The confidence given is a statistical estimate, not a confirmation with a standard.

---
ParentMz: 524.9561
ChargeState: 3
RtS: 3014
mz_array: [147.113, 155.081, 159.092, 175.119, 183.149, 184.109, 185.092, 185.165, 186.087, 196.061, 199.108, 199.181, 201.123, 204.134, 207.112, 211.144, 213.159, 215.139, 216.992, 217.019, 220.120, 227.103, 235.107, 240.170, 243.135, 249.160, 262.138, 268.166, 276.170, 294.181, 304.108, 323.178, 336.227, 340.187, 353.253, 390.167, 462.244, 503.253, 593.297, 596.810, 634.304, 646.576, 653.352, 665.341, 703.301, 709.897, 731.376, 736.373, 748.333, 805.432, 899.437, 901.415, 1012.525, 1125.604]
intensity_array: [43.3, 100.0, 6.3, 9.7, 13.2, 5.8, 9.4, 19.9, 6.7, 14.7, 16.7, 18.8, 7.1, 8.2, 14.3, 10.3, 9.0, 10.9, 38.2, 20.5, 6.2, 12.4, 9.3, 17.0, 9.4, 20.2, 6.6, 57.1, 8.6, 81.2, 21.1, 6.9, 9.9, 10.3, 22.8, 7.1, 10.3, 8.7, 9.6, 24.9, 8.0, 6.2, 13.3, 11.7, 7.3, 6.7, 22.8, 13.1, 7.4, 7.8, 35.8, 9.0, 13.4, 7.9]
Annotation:
b2: 155.081
y2: 294.181
b3: 268.166
y1: 147.113
y10++: 596.810
y6: 731.376
a3: 240.170
int(YA-CO): 207.112
y9-NH3: 1012.525
y11++: 653.352
int(PL-CO): 183.149
int(PL): 211.144
int(YAAR): 462.244
int(YA): 235.107
y2-H2O: 276.170
y12++: 709.897
Plausible peptides:
1. GPLLYAARPPQDFK: probable
Formula: C74H113N19O19; Calculated monoisotopic mass: 1571.8460 Da; Error: +0.3 ppm; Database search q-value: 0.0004; Protein's organism: Bos taurus; Residues the ladder does not order: G1-P2, Y5-R8, P9-D12

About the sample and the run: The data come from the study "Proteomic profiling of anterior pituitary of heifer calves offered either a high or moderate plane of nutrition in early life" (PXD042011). The sample was sourced from Bos taurus. The sample was digested using trypsin. The fragmentation method was HCD, and the measurements were made on Q Exactive HF.